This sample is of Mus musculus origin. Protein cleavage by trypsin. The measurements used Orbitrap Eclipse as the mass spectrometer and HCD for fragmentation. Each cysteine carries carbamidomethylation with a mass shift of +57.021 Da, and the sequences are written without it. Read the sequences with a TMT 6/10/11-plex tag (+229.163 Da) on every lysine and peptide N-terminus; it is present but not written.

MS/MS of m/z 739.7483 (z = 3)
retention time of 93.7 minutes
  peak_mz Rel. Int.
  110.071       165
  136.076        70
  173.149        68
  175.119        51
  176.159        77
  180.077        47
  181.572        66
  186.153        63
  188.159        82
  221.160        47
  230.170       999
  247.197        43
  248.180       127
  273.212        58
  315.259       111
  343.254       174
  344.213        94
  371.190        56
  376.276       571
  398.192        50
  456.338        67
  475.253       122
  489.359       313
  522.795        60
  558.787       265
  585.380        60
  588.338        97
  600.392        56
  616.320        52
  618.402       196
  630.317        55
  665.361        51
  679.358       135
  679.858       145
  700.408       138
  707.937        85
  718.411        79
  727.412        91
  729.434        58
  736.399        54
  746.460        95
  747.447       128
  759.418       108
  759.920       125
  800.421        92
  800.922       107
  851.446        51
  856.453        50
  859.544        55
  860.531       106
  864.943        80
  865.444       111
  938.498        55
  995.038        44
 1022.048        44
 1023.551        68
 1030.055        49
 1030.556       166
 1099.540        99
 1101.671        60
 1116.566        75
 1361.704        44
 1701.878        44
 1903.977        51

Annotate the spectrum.
230.170 whole tag, 344.213 b1, 371.190 internal-QLE, 376.276 y1, 475.253 b2, 489.359 y2, 558.787 b7²⁺, 588.338 b3, 600.392 y3-H2O, 618.402 y3, 679.358 b9²⁺, 679.858 b9²⁺ 13C, 727.412 b4-NH3, 729.434 y4-H2O, 747.447 y4, 800.421 b11²⁺, 800.922 b11²⁺ 13C, 856.453 b5-NH3, 860.531 y5, 864.943 b12²⁺, 865.444 b12²⁺ 13C, 1099.540 b7-NH3, 1101.671 y7, 1116.566 b7

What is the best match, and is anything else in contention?
NMIREQDLQLEELK (very high)

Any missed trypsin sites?
The number of missed sites is 1: after R4.

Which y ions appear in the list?
y1, y2, y3, y4, y5 and y7.

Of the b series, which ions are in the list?
b1, b2, b3, b7, b9, b11 and b12.